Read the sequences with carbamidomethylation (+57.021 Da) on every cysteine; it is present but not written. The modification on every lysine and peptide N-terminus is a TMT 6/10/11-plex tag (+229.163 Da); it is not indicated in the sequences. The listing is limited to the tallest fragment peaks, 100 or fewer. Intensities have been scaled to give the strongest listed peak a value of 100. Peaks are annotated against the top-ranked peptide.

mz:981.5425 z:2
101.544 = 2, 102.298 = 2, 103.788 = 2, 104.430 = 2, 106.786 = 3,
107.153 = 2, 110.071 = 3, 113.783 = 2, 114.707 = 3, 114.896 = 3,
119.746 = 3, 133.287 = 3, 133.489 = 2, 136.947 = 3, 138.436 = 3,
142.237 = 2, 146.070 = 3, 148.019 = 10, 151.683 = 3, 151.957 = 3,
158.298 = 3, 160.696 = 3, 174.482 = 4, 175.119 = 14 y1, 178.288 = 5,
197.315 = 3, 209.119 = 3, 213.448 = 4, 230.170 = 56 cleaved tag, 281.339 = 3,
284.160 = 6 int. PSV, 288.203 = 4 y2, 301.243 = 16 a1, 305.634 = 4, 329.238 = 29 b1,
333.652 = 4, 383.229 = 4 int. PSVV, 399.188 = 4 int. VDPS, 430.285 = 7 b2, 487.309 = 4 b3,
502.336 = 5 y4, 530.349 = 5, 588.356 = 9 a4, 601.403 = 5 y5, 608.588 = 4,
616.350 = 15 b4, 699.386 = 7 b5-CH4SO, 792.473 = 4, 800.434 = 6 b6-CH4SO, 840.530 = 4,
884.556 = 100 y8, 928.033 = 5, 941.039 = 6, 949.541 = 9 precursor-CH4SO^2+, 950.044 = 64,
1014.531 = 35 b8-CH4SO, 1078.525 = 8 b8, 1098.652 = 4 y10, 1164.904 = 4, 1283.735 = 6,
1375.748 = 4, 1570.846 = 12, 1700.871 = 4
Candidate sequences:
1. VTGEM[Oxidation]TVDPSVVTLLR 0.99
Mods: oxidation on M5
Chemical formula: C82[13C]4H149N20[15N]O28S
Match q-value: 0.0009
Order not fixed by the main ion series: M5-T6, V7-D8, P9-V11, T13-L14

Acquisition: enzyme=trypsin. The instrument in this experiment was Orbitrap Fusion Lumos.